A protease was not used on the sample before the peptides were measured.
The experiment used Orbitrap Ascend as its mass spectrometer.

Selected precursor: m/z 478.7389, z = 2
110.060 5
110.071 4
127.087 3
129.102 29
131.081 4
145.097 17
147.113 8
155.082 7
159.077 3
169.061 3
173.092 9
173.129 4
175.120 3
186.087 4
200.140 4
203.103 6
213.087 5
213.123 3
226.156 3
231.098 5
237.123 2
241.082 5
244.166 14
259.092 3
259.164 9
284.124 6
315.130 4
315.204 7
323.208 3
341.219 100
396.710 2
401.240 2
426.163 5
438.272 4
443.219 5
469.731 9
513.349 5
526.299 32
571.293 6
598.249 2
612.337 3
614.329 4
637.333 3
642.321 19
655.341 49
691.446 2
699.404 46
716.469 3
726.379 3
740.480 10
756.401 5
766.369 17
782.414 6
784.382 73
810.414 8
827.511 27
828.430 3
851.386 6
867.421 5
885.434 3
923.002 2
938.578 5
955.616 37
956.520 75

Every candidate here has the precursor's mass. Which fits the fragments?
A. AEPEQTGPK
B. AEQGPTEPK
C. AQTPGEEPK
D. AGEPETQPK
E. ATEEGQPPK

Option E, ATEEGQPPK. Count of matched b and y ions: 5 for A, 5 for B, 4 for C, 4 for D and 9 for E.

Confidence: very strong, 99%
Peak annotations:
341.219 → y3
784.382 → y7
655.341 → y6
526.299 → y5
129.102 → y1-H2O
145.097 → a2
766.369 → y7-H2O
244.166 → y2
469.731 → prec-H2O++
173.092 → b2
147.113 → y1
155.082 → b2-H2O
284.124 → b3-H2O
203.103 → int. TE-CO
231.098 → int. TE
443.219 → y8++
241.082 → int. EE-H2O
213.087 → int. TE-H2O
867.421 → y8-H2O
315.130 → int. EGQ
186.087 → int. GQ
226.156 → y2-H2O
637.333 → y6-H2O
885.434 → y8
323.208 → y3-H2O
259.092 → int. EE
598.249 → b6-H2O